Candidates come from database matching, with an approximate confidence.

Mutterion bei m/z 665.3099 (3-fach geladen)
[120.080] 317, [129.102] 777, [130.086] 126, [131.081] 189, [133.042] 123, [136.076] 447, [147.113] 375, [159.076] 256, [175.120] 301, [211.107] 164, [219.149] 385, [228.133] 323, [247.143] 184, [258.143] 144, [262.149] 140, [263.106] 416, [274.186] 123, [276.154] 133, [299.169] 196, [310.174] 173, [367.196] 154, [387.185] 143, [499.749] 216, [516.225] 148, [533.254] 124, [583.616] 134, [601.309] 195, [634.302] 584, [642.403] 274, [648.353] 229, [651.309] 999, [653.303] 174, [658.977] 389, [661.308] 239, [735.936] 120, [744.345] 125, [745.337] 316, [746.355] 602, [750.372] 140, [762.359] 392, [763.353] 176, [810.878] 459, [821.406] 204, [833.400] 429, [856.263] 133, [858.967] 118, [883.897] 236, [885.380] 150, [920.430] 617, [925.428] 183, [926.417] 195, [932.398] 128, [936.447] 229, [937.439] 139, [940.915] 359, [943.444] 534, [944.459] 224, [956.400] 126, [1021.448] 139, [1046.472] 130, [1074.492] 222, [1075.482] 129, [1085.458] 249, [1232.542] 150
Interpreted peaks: 129.102 is y1-18; 130.086 is y1-17; 147.113 is y1; 211.107 is b2-17; 228.133 is b2; 258.143 is y2-18; 276.154 is y2; 387.185 is y3-18; 516.225 is y4-17; 533.254 is y4; 634.302 is y5; 744.345 is y6-18; 745.337 is y6-17; 762.359 is y6; 833.400 is y7; 883.897 is y15^2; 920.430 is y8; 925.428 is b8-18; 926.417 is b8-17; 932.398 is y16-17^2; 940.915 is y16^2; 943.444 is b8; 1074.492 is b9; 1232.542 is b11
Proposed sequence: LNELRDN[Deamidated]SMSAQTQEEK 0.85
Modified residues: deamidation on N7
Calculated mass: 1992.9058 Da
Mass error: +1.0 ppm
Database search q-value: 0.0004
Protein: EGF-like domain-containing protein (LOC127374539, A0A8C4H5Z3)
Protein positions: 162-178
Organism: Dicentrarchus labrax
Measured neutral mass: 1992.908 Da

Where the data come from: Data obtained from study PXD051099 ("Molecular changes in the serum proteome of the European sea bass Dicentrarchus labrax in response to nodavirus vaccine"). The sample under study is from Dicentrarchus labrax. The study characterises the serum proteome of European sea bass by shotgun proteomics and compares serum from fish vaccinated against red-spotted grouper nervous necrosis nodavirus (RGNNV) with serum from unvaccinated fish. The proteins had been digested by trypsin. Acquired on Orbitrap Exploris 480.